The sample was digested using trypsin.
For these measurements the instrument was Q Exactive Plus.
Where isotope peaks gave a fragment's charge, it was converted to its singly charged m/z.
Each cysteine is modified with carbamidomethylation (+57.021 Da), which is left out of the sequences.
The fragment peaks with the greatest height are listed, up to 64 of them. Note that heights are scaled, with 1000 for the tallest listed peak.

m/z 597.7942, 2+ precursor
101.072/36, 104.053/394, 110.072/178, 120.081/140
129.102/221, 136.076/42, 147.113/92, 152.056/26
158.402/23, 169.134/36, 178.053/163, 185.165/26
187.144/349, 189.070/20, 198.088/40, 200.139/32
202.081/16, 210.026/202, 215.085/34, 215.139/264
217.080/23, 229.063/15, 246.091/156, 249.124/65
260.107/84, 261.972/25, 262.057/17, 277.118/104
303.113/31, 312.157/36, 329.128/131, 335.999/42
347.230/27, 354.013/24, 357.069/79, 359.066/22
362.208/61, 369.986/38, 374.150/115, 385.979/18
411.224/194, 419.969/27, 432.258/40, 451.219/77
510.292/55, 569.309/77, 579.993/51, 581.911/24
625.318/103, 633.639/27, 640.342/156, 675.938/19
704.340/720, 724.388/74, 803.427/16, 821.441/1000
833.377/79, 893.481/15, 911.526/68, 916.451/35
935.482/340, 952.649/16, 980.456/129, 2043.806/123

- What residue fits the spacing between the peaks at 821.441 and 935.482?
  Subtraction gives 114.041, which matches the residue mass of asparagine (N) (114.043).

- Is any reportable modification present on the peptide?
  Negative.

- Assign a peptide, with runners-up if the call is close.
  AGMNPVDYTVK
Certainty: almost certain, 99%

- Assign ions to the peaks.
  a2 101.07, Imm-M 104.05, y1-H2O 129.10, Imm-Y 136.08, y1 147.11, b3 260.11, internal-GMN 303.11, internal-PVD 312.16, y3 347.23, b4 374.15, y7^2 411.22, y4 510.29, y5 625.32, y6 724.39, y7-H2O 803.43, y7 821.44, y8 935.48

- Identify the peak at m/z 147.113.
  The m/z 147.113 peak is y1, meaning the last residue (K), charge 1+.